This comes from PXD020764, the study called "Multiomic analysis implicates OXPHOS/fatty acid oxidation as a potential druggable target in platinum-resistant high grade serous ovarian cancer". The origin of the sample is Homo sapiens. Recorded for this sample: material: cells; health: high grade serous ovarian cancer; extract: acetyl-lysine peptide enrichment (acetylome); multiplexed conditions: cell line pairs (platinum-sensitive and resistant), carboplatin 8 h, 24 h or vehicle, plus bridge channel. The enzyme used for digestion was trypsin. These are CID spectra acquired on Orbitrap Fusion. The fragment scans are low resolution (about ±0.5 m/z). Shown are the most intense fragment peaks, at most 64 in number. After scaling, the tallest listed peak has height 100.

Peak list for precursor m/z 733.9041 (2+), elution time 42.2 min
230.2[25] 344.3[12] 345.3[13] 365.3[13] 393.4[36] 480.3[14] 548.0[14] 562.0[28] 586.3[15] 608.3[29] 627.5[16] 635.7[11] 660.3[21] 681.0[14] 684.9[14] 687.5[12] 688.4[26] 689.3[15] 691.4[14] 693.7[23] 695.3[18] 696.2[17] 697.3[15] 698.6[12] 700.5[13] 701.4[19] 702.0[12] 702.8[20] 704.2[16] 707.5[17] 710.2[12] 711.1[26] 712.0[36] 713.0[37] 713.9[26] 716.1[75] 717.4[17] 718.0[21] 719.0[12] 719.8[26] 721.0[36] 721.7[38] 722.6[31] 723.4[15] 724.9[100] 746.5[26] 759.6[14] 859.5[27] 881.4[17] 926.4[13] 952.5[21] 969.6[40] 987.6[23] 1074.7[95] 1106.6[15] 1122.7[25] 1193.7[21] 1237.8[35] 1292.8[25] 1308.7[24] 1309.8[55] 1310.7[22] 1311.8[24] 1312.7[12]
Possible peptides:
#1 [TMT6plex]-YSQIC[Carbamidomethyl]AK[Acetyl]AVR: 0.99
Chemical formula: C61[13C]4H108N17[15N]O18S | Intensity explained: 34% | Cleavages seen: 9 of 9 | Source protein: ATP synthase F(1) complex subunit epsilon, mitochondrial (ATP5F1E, P56381) | Residues: 15-24 | Neutral mass: 1465.794 Da | Order taken from the database: none
Marked peaks: 345.3 -> y(3), 586.3 -> y(5), 746.5 -> y(6), 859.5 -> y(7), 987.6 -> y(8), 1074.7 -> y(9), 393.4 -> b(1), 480.3 -> b(2), 608.3 -> b(3), 721.7 -> b(4), 881.4 -> b(5), 952.5 -> b(6), 1122.7 -> b(7), 1193.7 -> b(8), 1292.8 -> b(9), 365.3 -> a(1), 724.9 -> precursor-H2O^2